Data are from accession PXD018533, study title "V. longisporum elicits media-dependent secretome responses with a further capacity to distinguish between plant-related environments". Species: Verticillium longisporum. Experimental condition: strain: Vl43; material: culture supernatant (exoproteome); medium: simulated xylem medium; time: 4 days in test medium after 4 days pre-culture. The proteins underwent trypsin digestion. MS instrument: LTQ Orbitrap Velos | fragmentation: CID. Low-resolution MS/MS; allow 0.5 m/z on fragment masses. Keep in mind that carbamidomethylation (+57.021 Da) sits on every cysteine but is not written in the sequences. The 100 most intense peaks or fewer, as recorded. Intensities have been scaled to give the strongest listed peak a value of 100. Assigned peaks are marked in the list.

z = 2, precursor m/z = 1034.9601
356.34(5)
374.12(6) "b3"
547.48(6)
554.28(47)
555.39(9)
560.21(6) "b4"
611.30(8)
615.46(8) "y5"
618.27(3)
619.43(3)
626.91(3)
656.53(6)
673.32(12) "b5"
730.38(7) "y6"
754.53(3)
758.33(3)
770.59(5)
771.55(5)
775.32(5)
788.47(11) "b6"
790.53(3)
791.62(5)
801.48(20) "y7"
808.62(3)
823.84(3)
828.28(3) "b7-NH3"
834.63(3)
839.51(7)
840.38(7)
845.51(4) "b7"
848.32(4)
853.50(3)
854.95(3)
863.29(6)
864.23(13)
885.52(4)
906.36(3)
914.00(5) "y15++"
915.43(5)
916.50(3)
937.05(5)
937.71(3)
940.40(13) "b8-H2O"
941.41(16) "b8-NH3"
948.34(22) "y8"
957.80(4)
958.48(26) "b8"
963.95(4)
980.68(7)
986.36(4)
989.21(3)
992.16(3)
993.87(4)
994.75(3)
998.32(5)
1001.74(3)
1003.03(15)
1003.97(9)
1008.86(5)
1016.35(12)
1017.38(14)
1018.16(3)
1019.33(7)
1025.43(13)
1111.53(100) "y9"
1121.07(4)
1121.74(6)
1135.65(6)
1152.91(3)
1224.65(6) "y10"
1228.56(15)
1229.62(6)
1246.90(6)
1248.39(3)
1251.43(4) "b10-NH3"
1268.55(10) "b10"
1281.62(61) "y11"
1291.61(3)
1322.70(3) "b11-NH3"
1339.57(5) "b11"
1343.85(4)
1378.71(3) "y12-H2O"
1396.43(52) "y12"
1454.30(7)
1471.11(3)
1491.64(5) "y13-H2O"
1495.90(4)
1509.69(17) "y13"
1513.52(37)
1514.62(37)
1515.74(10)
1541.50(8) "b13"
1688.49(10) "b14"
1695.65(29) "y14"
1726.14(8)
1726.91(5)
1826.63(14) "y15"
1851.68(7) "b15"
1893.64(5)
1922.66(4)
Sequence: NQMWLDGIYM(ox)ADSFYAK
Confidence in the match: 99%
Modified residues: oxidation on M10
Calculated monoisotopic mass: 2067.9070 Da
Precursor error: -0.7 ppm
Matched intensity: 50%
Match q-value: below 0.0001
Measured neutral mass: 2067.906 Da
Order taken from the database: N1-Q2, A16-K17